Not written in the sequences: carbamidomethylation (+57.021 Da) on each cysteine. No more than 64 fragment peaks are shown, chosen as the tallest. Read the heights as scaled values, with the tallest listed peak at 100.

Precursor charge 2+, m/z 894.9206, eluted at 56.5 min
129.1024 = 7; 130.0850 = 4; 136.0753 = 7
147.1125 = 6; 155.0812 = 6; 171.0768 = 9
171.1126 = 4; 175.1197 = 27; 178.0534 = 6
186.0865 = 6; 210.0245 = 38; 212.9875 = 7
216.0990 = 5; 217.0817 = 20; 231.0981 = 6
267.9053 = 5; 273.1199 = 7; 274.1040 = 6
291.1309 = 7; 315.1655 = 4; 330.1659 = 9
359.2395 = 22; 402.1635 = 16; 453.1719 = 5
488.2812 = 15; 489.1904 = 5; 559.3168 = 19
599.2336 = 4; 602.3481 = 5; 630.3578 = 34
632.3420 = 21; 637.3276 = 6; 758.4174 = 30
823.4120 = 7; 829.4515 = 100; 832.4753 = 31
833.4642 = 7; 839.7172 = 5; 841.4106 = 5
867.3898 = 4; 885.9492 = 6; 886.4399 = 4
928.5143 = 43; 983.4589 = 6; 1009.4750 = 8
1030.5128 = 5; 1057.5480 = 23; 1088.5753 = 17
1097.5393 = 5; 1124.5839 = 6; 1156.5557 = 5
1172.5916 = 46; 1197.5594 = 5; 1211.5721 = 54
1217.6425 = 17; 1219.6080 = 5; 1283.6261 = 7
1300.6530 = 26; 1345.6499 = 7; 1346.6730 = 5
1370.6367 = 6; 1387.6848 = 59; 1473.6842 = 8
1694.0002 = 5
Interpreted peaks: 175.1197 -> y_1; 359.2395 -> y_3; 488.2812 -> y_4; 559.3168 -> y_5; 630.3578 -> y_6; 758.4174 -> y_7; 829.4515 -> y_8; 928.5143 -> y_9; 1057.5480 -> y_10; 1172.5916 -> y_11; 1300.6530 -> y_12; 1387.6848 -> y_13; 217.0817 -> b_2; 274.1040 -> b_3; 402.1635 -> b_4; 489.1904 -> b_5; 1283.6261 -> y_12-NH3; 1370.6367 -> y_13-NH3; 599.2336 -> b_6-H2O; 171.1126 -> internal VA; 186.0865 -> internal GQ; 216.0990 -> internal QS; 273.1199 -> internal GQS
Putative peptide: TDGQSQDEVAQAAEALR
How sure: very strong
Alternatives: none
Modifications: none
Chemical formula: C71H117N23O31
Calculated mass: 1787.8286 Da
Mass error: -1.1 ppm
From protein: Collagen alpha-6(VI) chain (COL6A6, A6NMZ7)
Protein positions: 1110-1126
Stretches of unproven order: T1-D2, A15-L16

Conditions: Sample: Homo sapiens. Sample conditions: material: lung tissue; clinical group: adjacent non-malignant lung tissue; method: nanoLC-MS/MS, Q Exactive Plus, data-dependent, label-free. The technique used to fragment the peptides was HCD.